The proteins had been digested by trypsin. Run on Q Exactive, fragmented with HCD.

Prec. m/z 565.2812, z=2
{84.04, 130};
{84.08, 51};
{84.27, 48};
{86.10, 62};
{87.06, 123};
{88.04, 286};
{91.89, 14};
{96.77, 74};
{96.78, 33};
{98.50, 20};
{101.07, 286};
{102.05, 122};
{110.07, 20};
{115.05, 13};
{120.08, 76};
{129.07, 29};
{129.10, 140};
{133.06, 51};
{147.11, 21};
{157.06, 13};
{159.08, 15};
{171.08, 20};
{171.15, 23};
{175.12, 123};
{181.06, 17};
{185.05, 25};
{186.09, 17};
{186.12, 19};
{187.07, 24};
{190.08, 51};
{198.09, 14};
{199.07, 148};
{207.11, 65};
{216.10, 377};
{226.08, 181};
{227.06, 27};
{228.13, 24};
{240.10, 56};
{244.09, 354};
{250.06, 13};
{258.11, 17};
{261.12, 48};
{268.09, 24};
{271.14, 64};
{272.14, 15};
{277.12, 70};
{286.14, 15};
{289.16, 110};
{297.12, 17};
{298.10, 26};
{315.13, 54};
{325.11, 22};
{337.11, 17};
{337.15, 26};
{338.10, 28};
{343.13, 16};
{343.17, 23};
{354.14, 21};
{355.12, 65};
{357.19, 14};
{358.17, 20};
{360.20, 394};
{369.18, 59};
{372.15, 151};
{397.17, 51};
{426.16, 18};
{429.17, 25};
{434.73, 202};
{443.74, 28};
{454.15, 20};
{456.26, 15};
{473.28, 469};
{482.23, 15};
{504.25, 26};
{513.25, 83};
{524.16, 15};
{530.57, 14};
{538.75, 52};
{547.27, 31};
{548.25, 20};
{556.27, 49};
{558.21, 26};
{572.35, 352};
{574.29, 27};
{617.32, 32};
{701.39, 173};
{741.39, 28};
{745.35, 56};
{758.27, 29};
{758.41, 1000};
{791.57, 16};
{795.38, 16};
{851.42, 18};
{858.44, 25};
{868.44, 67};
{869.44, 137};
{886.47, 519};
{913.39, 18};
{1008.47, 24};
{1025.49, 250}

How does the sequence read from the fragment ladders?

The 2+ precursor at m/z 565.2812 corresponds to a neutral mass of 1128.548 Da.

y ions read from the C-terminal end; the starting point is water plus a proton (19.018):
y1 175.12: +156.10 = R
y2 289.16: +114.04 = N
y3 360.20: +71.04 = A
y4 473.28: +113.08 = L/I
y5 572.35: +99.07 = V
y6 701.39: +129.04 = E
y7 758.41: +57.02 = G
y8 886.47: +128.06 = Q
From the last y ion to the whole peptide (MH+): 243.09 = a gap (could be D + Q, or E + N, or G + W, in either order)

Reading from the N-terminal end, the b series starts at a proton (1.007):
b2 244.09: +243.08 = a gap (could be D + Q, or E + N, or G + W, in either order)
b3 372.15: +128.06 = Q
b4 429.17: +57.02 = G
b5 558.21: +129.04 = E

These steps get as far as <243.08>QGEVLANR, leaving the gaps open. L stands for leucine or isoleucine, which have the same mass.

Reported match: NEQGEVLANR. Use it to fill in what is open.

NE weighs 243.086, for the gap of 243.08.
Its calculated mass is 1128.552 Da, and the precursor gives 1128.548.

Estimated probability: 0.99
Assigned peaks:
84.04 → Imm-E-H2O
86.10 → Imm-L/I
87.06 → a1
101.07 → Imm-Q
102.05 → Imm-E
159.08 → GE-CO internal
175.12 → y1
186.09 → QG internal
187.07 → GE internal
216.10 → a2
226.08 → b2-H2O
227.06 → b2-NH3
240.10 → EQ-H2O internal
244.09 → b2
258.11 → EQ internal
272.14 → y2-NH3
286.14 → GEV internal
289.16 → y2
297.12 → EQG-H2O internal
315.13 → EQG internal
343.17 → y3-NH3
354.14 → b3-H2O
355.12 → b3-NH3
360.20 → y3
372.15 → b3
429.17 → b4
434.73 → y8-H2O²⁺
443.74 → y8²⁺
456.26 → y4-NH3
473.28 → y4
556.27 → precursor-H2O²⁺
558.21 → b5
572.35 → y5
701.39 → y6
741.39 → y7-NH3
758.41 → y7
869.44 → y8-NH3
886.47 → y8